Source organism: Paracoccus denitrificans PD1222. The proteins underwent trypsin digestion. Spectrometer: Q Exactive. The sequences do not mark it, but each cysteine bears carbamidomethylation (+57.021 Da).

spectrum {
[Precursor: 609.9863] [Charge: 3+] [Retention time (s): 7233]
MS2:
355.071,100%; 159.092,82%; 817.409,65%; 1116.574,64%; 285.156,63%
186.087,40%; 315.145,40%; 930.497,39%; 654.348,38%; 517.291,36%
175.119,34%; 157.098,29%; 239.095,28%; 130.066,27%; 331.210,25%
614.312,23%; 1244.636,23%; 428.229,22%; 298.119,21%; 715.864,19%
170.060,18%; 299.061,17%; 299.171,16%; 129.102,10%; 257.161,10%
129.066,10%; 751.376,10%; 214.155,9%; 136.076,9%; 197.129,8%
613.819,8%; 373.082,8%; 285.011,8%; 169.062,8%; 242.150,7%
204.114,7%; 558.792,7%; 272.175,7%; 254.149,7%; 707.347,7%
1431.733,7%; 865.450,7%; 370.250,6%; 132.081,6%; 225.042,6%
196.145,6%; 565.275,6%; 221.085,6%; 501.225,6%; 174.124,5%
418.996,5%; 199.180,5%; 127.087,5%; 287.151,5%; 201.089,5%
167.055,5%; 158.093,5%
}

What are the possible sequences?
VGQIWQWIYHWGVR (confident)

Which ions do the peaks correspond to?
  159.092 W immonium
  817.409 y6
  1116.574 y8
  285.156 b3
  186.087 internal GQ
  315.145 internal WQ
  930.497 y7
  654.348 y5
  517.291 y4
  175.119 y1
  157.098 b2
  331.210 y3
  614.312 y9-17^2+
  1244.636 y9
  428.229 internal QIW
  715.864 y10^2+
  299.171 internal GQI
  129.102 a2
  257.161 a3
  214.155 internal QI-28
  136.076 Y immonium
  242.150 internal QI
  558.792 y8^2+
  707.347 y10-17^2+
  501.225 internal WQW
  287.151 internal WQ-28
  158.093 y1-17

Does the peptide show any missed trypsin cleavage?
Zero missed sites.